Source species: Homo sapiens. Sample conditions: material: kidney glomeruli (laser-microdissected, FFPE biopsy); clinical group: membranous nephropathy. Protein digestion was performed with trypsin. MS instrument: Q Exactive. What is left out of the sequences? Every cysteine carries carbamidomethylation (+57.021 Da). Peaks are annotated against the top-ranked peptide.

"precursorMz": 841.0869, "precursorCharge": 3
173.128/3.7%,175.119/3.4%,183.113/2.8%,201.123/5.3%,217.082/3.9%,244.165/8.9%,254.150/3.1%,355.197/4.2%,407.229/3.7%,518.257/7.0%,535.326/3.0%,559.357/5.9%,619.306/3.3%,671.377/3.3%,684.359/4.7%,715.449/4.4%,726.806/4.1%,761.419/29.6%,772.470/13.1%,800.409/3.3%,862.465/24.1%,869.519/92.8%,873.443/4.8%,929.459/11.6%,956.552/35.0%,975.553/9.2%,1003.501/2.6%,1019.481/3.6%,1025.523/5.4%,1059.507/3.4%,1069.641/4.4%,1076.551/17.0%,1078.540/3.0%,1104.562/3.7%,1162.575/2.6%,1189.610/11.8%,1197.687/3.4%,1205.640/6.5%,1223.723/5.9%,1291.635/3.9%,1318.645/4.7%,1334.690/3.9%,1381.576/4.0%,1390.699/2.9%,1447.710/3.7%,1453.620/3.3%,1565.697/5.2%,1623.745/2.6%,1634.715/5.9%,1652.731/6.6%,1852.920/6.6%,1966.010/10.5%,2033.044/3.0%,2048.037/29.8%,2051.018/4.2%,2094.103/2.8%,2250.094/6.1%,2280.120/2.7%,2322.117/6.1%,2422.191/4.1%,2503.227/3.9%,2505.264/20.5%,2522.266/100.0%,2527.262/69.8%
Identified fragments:
a2	173.128
y1	175.119
b2-H2O	183.113
b2	201.123
a3	244.165
b3-H2O	254.150
LSPG internal	355.197
y11^2	535.326
y5	559.357
b7	684.359
y7	715.449
y8	772.470
y9	869.519
y10	956.552
y11	1069.641
y13	1197.687
b14	1381.576
b16	1565.697
b17-H2O	1634.715
b17	1652.731
y21	2048.037
y23	2250.094
y25	2422.191
Assignment: VTASDPLDTLGSEGALSPGGVASLLR and a calcium ion in place of two protons (+37.947 Da), position not fixed by the fragments
Certainty: 0.90
Competing matches: none
Observed mass: 2520.239 Da